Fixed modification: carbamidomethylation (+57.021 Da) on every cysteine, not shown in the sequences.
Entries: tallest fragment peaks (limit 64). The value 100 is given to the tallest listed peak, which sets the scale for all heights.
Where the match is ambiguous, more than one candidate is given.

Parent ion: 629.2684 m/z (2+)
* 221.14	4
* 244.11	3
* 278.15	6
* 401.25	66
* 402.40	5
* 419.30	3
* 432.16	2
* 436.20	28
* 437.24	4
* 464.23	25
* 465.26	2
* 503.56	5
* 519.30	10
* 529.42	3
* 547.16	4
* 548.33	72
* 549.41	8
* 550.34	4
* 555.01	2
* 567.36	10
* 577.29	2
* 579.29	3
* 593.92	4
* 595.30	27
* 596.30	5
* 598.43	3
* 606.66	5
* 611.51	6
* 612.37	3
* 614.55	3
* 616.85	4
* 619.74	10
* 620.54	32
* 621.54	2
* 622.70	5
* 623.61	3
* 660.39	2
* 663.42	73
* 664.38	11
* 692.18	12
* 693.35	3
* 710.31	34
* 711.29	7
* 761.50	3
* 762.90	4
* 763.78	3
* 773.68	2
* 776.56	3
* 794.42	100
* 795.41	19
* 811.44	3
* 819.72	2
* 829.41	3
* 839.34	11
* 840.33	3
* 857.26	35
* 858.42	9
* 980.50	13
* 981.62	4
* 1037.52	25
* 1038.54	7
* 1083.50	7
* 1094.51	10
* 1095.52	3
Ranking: {"YGGWMDFPER": "99%"}
Modifications: none
Error: -4.9 ppm
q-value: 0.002
Explained peaks: {"b2": 221.14, "b3": 278.15, "y3": 401.25, "y3 M+1": 402.40, "a4": 436.20, "b4": 464.23, "b4 M+1": 465.26, "y8++": 519.30, "y4": 548.33, "y4 M+1": 549.41, "a5": 567.36, "b5-H2O": 577.29, "b5": 595.30, "b5 M+1": 596.30, "precursor-H2O++": 620.54, "y5": 663.42, "y5 M+1": 664.38, "b6-H2O": 692.18, "b6-H2O M+1": 693.35, "b6": 710.31, "b6 M+1": 711.29, "y6": 794.42, "y6 M+1": 795.41, "a7": 829.41, "b7-H2O": 839.34, "b7-H2O M+1": 840.33, "b7": 857.26, "b7 M+1": 858.42, "y7": 980.50, "y7 M+1": 981.62, "y8": 1037.52, "y8 M+1": 1038.54, "b9": 1083.50, "y9": 1094.51, "y9 M+1": 1095.52}

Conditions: The specimen is from Doryteuthis pealeii. Chromatophore cells lysed in sample buffer and separated by SDS-PAGE; lanes cut into bands, reduced, alkylated and digested in gel with trypsin. Nano-LC on a PepMap C18 column, LTQ Orbitrap XL, data-dependent CID MS/MS in the ion trap. Recorded for this sample: extract: SDS-PAGE in-gel tryptic digest. The protease used was trypsin. Fragmentation by CID. Low-resolution MS/MS; allow 0.5 m/z on fragment masses.